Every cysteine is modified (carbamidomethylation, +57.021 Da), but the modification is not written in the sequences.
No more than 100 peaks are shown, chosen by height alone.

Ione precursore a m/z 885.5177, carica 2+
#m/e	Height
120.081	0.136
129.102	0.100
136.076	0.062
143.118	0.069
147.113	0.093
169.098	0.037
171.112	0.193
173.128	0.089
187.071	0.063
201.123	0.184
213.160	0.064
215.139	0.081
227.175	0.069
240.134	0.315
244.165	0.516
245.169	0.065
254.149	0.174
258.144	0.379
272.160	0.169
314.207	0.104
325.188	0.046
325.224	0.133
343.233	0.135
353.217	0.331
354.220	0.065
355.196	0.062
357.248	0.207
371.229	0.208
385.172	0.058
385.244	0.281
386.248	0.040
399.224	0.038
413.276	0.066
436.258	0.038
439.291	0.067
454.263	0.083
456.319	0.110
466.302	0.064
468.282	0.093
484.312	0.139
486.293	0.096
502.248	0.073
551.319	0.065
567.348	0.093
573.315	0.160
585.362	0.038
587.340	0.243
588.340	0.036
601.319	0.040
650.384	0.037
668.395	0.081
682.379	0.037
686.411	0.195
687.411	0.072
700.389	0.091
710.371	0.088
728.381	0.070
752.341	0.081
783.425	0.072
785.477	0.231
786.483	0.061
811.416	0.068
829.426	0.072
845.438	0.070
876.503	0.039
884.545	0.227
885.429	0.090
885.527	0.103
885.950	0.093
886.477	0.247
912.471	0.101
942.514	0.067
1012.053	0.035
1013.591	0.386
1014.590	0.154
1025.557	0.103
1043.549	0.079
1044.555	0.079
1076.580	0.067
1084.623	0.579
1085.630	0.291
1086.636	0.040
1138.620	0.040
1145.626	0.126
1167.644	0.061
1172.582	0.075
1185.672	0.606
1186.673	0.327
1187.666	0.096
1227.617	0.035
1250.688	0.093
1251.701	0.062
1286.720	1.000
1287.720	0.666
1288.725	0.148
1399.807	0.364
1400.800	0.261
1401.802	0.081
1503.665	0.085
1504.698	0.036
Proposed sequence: VASLLTTAEVVVTEIPK - 0.99
Modified residues: none; Elemental formula: C80H140N18O26; Calculated monoisotopic mass: 1769.0186 Da; Error: +1.3 ppm; Intensity explained: 73%; Cleavages seen: 14 of 16; Protein match: 60 kDa heat shock protein, mitochondrial (HSPD1, P10809); Position in protein: 535-551; Protein's organism: Homo sapiens; Residues the ladder does not order: V1-A2, E9-V10
Peaks accounted for: y1-H2O 129.10 | a2 143.12 | y1 147.11 | b2 171.11 | internal SL-CO 173.13 | internal SL 201.12 | internal LT 215.14 | internal LL 227.18 | b3-H2O 240.13 | y2 244.17 | y2 iso1 245.17 | internal ASL-H2O 254.15 | b3 258.14 | internal ASL 272.16 | internal SLL 314.21 | a4 343.23 | b4-H2O 353.22 | b4-H2O iso1 354.22 | y3 357.25 | b4 371.23 | internal ASLL 385.24 | internal ASLL iso1 386.25 | internal AEVV 399.22 | a5 456.32 | b5-H2O 466.30 | y4-H2O 468.28 | b5 484.31 | y4 486.29 | b6-H2O 567.35 | b6 585.36 | y5 587.34 | y5 iso1 588.34 | b7-H2O 668.40 | b7 686.41 | b7 iso1 687.41 | y7 785.48 | y7 iso1 786.48 | precursor-H2O++ 876.50 | y9 1013.59 | y9 iso1 1014.59 | b11 1084.62 | b11 iso1 1085.63 | b11 iso2 1086.64 | y11 1185.67 | y11 iso1 1186.67 | y11 iso2 1187.67 | y12 1286.72 | y12 iso1 1287.72 | y12 iso2 1288.73 | y13 1399.81 | y13 iso1 1400.80 | y13 iso2 1401.80

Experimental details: Taxon: Homo sapiens. Experimental condition: run type: fraction series; strain: HEK293; material: cells; fraction: 05. Fragmented using HCD.